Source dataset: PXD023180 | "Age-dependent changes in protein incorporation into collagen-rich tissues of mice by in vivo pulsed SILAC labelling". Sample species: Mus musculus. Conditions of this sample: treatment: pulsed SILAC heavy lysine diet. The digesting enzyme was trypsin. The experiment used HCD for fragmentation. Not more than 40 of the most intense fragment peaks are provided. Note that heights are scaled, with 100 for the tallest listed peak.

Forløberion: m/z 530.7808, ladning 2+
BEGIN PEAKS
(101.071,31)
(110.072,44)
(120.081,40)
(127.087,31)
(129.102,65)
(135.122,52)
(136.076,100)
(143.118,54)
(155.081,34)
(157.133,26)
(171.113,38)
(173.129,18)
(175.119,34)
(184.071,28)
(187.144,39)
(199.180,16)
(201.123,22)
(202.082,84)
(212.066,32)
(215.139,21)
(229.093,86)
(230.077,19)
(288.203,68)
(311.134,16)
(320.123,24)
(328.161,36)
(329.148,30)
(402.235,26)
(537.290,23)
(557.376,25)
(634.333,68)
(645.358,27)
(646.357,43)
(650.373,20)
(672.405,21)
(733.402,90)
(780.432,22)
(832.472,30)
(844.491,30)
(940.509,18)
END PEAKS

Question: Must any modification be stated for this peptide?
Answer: No, none.

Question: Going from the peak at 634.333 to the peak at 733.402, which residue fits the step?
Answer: Gap of 99.069 observed, consistent with residue mass 99.068 for valine (V).

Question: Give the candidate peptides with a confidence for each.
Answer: NNVVNTMRL (confident)

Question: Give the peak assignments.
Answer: b2-NH3 (212.066), b2 (229.093), y2 (288.203), b3-NH3 (311.134), b3 (328.161), y5 (634.333), y6 (733.402), y7 (832.472)